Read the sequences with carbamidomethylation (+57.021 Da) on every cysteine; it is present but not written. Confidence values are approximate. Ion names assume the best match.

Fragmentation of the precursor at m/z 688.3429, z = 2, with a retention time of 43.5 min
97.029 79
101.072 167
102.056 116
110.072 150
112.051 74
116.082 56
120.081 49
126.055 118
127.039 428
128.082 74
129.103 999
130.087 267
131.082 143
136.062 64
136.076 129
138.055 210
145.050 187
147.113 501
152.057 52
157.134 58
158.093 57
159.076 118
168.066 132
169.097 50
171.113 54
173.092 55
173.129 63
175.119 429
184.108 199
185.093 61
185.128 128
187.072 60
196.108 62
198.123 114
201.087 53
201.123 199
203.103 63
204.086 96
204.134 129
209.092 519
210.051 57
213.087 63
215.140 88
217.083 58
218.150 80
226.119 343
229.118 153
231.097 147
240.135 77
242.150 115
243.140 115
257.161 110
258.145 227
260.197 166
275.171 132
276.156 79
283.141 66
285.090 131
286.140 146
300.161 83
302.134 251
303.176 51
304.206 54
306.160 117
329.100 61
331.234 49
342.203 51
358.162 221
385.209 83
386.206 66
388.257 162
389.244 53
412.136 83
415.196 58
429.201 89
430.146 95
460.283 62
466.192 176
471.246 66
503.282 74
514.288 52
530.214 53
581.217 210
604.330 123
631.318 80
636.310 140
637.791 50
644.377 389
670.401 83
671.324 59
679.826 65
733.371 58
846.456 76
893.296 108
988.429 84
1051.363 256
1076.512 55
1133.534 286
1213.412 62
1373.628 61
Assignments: 147.113 y(1) +K | 275.171 y(2) +Q | 388.257 y(3) +L | 503.282 y(4) +D | 604.330 y(5) +T | 733.371 y(6) +E | 846.456 y(7) +L | 1076.512 y(9) +DD | 1133.534 y(10) +G | 631.318 y(11)^2 +K | 415.196 b(4) | 530.214 b(5) +D | 988.429 b(9) | 129.103 y(1)-H2O | 130.087 y(1)-NH3 | 257.161 y(2)-H2O | 258.145 y(2)-NH3 | 226.119 b(2)-NH3 | 283.141 b(3)-NH3 | 679.826 precursor-NH3^2 | 358.162 DLE internal | 101.072 Q immonium | 102.056 E immonium
Best candidate: NKGDDLETDLQK
How sure: 0.99
Formula: C56H94N16O24 | Precursor mass error: +6.2 ppm | Bonds covered: 11 of 11 | Source protein: Thioredoxin domain-containing protein (sco-1, Q17557) | Protein positions: 34-45 | Species: Caenorhabditis elegans | Stretches of unproven order: none

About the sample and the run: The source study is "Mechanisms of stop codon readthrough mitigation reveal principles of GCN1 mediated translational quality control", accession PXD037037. Organisms in this study: Caenorhabditis elegans and Homo sapiens. The protein sample was treated with trypsin for digestion. Acquired on Q Exactive HF with HCD.